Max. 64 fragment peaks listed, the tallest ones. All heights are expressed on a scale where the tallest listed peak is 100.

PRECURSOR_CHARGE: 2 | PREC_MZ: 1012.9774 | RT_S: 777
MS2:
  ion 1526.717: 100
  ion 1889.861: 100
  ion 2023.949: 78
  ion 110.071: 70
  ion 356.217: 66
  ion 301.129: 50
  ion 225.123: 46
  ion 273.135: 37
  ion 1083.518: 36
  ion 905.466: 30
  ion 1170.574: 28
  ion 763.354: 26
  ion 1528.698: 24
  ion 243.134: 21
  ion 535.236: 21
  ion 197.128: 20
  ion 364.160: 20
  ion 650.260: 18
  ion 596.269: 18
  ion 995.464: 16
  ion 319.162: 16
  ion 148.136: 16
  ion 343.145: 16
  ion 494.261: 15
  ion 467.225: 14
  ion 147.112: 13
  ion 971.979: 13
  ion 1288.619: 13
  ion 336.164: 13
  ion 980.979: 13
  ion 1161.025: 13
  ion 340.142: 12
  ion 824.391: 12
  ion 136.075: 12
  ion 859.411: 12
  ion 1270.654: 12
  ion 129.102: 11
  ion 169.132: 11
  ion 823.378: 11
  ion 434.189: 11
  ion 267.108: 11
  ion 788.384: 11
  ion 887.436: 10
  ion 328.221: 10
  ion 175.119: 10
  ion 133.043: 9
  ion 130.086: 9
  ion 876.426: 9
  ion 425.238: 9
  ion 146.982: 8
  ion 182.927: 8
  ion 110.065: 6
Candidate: HYTTGLTLM(+15.99)DILDTDGDK
Match confidence: 90%
Elemental formula: C86H137N21O33S
Theoretical neutral mass: 2023.9408 Da
Mass error: -0.3 ppm
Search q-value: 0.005
Observed mass: 2023.940 Da
Order not fixed by the main ion series: H1-Y2, T3-D10, G16-D17
What each peak is: {"y1": 147.11, "y3": 319.16, "y4": 434.19, "y5": 535.24, "y6": 650.26, "y7": 763.35, "y8": 876.43, "b2": 301.13, "y1-H2O": 129.10, "y1-NH3": 130.09, "y8-NH3": 859.41, "y12-CH4SO": 1288.62, "a2": 273.14, "p-CH4SO++": 980.98, "int(LTL)": 328.22, "imm H": 110.07, "imm Y": 136.08}

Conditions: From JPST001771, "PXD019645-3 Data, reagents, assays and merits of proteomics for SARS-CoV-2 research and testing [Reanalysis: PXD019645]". Conditions of this sample: material: cells. The protease here was trypsin. The mass spectrometer used for acquisition was Orbitrap Fusion Lumos.